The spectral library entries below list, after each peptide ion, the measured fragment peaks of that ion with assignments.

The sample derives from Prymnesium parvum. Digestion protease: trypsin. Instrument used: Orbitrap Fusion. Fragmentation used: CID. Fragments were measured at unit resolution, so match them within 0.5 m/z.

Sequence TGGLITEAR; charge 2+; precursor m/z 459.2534
159.07; 9 "b2" | 173.17; 3 | 175.13; 3 "y1" | 216.06; 20 "b3" | 246.15; 13 "y2" | 247.20; 3 | 284.14; 4 | 301.23; 40 "a4" | 302.16; 7 | 311.17; 5 "b4-H2O" |
324.22; 3 | 329.22; 63 "b4" | 330.19; 9 | 375.16; 13 "y3" | 376.20; 3 "y3 isotope" | 378.80; 3 | 380.37; 2 "y7++" | 414.28; 10 "a5" | 415.31; 4 | 424.29; 10 "b5-H2O" |
425.14; 3 "b5-H2O isotope" | 441.34; 3 | 442.26; 69 "b5" | 443.30; 19 "b5 isotope" | 450.21; 16 "prec-H2O++" | 450.68; 18 | 475.65; 3 | 476.25; 100 "y4" | 477.23; 30 "y4 isotope" | 525.32; 3 "b6-H2O" |
543.36; 5 "b6" | 589.39; 95 "y5" | 590.32; 40 "y5 isotope" | 672.33; 3 "b7" | 702.42; 4 "y6" | 717.41; 6 | 759.32; 7 | 759.66; 6 | 760.51; 7 | 816.44; 2 "y8"
ID confidence: 0.99

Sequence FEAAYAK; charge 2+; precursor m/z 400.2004
120.12; 6 | 129.09; 2 "y1-H2O" | 147.16; 2 "y1" | 157.10; 4 | 175.05; 4 | 185.19; 4 | 186.12; 4 | 205.10; 5 | 213.18; 5 | 233.14; 4 |
249.13; 38 "a2" | 270.19; 8 | 276.69; 3 | 277.12; 47 "b2" | 298.17; 3 | 299.12; 2 | 342.00; 2 | 348.13; 4 "b3" | 360.20; 4 | 367.72; 3 |
381.20; 3 "y3" | 382.22; 4 | 383.32; 3 | 390.69; 3 | 391.16; 13 | 393.93; 12 | 441.22; 4 | 441.71; 4 | 452.24; 7 "y4" | 455.78; 18 |
456.32; 5 | 483.74; 18 | 512.40; 8 | 522.81; 2 | 523.32; 100 "y5" | 537.24; 2 | 538.32; 3 | 586.35; 9 | 587.34; 3 | 652.38; 10 "y6"
ID confidence: 0.98

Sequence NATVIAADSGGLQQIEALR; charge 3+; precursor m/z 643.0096
269.10; 22 "b3-H2O" | 288.20; 40 "y2" | 359.18; 59 "y3" | 368.20; 38 "b4-H2O" | 384.20; 19 | 386.19; 26 "b4" | 399.13; 27 | 432.24; 86 | 470.31; 26 "y4-H2O or b11-H2O++" | 488.30; 72 "y4" |
489.35; 37 | 499.31; 28 "b5" | 545.32; 50 | 570.30; 23 "b6" | 583.38; 55 | 601.42; 40 "y5" | 602.38; 22 | 616.36; 41 | 624.43; 26 "b7-NH3" | 625.13; 25 |
625.54; 33 | 634.38; 59 | 703.43; 100 | 715.36; 22 "y14++" | 720.88; 19 | 729.47; 33 "y6" | 730.28; 19 "y6 isotope" | 741.45; 44 | 772.05; 42 | 785.39; 19 "b16++" |
816.57; 57 | 820.94; 45 | 821.49; 28 | 854.48; 63 | 857.53; 46 "y7" | 872.01; 33 | 877.47; 29 | 887.65; 18 | 1010.68; 19 | 1073.54; 93
ID confidence: 0.99